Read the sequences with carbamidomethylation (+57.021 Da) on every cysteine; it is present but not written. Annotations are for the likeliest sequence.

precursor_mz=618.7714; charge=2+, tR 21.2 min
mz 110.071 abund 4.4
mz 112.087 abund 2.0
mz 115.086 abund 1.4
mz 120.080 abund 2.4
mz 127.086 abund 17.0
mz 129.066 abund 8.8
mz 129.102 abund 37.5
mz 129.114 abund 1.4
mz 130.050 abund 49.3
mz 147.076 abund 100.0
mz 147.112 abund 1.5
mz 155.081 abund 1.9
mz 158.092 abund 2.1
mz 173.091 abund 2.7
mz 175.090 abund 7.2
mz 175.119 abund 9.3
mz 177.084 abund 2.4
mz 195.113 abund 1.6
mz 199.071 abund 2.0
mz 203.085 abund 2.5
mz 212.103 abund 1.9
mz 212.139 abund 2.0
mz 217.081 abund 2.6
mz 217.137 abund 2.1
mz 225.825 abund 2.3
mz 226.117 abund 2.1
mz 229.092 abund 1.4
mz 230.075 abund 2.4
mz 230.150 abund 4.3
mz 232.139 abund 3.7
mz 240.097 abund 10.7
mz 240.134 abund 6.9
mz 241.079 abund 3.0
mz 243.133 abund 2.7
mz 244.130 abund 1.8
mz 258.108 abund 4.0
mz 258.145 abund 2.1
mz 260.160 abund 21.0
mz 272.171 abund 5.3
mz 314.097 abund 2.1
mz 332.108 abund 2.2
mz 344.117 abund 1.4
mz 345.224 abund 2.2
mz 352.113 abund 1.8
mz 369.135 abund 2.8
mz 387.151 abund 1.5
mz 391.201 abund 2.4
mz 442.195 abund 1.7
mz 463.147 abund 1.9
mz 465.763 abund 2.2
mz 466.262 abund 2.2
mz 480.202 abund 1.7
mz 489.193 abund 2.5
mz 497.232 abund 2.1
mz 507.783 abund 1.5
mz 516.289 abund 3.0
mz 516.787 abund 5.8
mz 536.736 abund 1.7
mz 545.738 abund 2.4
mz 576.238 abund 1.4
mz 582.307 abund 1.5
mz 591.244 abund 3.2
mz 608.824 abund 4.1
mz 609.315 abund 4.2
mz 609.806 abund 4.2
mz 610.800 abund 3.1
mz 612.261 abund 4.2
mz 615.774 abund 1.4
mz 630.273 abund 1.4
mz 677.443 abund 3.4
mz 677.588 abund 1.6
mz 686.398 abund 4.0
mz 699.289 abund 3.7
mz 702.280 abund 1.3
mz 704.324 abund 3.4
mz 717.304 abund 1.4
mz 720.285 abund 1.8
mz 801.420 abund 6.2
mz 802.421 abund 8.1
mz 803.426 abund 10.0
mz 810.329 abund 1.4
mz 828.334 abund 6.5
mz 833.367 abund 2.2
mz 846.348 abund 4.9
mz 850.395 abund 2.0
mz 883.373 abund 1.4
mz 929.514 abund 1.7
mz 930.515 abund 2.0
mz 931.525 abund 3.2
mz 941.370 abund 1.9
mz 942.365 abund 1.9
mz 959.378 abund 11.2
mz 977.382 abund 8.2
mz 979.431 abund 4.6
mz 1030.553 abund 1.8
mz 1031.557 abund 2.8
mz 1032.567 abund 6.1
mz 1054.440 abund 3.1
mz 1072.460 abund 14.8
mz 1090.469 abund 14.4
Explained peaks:
147.076,y1 +Q
260.160,y2 +L
391.201,y3 +M
850.395,y7
979.431,y8 +E
258.108,b2 +EQ
387.151,b3 +E
630.273,b5 +KD
717.304,b6 +S
846.348,b7 +E
977.382,b8 +M
489.193,b8²⁺
1090.469,b9 +L
545.738,b9²⁺
129.066,y1-H2O
130.050,y1-NH3
243.133,y2-NH3
833.367,y7-NH3
240.097,b2-H2O
241.079,b2-NH3
369.135,b3-H2O
497.232,b4-H2O
612.261,b5-H2O
699.289,b6-H2O
828.334,b7-H2O
959.378,b8-H2O
1072.460,b9-H2O
536.736,b9-H2O²⁺
199.071,int. SE-H2O
217.081,int. SE
230.150,int. EK-CO
240.134,int. EK-H2O
244.130,int. KD
258.145,int. EK
314.097,int. DSE-H2O
332.108,int. DSE
463.147,int. DSEM
Possible peptides: {"EQEKDSEMLQ": "secure, 99%"}
Mods: none
Precursor error: -4.6 ppm
Cleavages seen: 7 of 9
From protein: AT-rich interactive domain-containing protein 2 (ARID2, Q68CP9)
Location: 1826-1835
Organism: Homo sapiens
Precursor neutral mass: 1235.528 Da

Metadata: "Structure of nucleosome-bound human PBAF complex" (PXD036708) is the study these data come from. The sample was sourced from Homo sapiens. The sample: strain: Expi293F; material: purified recombinant PBAF complex bound to acetylated nucleosome; treatment: DSS cross-linking with ADP-BeF3. Digestion was done with trypsin. Instrument: Q Exactive (fragmentation by HCD).